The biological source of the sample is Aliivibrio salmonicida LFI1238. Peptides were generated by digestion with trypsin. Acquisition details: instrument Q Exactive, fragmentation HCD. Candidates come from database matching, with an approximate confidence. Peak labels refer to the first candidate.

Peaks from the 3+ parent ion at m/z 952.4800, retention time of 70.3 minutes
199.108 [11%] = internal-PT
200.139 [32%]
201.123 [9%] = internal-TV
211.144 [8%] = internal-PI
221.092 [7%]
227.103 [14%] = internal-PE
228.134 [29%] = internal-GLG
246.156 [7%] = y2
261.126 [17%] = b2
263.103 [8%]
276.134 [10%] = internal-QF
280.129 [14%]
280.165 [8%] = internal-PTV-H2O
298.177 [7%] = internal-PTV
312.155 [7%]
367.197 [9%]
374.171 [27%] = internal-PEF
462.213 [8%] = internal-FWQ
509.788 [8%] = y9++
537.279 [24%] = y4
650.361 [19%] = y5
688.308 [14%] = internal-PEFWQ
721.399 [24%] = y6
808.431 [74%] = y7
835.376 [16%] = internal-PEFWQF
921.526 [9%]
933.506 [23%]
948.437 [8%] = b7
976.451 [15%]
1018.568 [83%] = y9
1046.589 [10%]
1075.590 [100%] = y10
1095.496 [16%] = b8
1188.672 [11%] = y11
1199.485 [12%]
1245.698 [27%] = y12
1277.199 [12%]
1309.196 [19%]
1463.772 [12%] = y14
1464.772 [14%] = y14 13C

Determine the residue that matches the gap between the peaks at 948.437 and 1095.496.
Observed 147.059, residue mass 147.068, matched to phenylalanine (F).

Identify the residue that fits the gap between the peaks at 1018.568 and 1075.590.
The spacing of 57.022 matches glycine (G), whose residue mass is 57.021.

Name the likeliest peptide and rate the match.
LM(+15.99)PEFWQFPTVSMGLGPISAIYQAR (0.99)

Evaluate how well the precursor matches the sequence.
Calculated m/z 952.4802 implies an error of -0.2 ppm.

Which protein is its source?
Pyruvate dehydrogenase E1 component (aceE, B6ELF6), residues 181 to 205.

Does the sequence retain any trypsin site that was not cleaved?
None present.

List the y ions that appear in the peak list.
y2, y4, y5, y6, y7, y9, y10, y11, y12 and y14.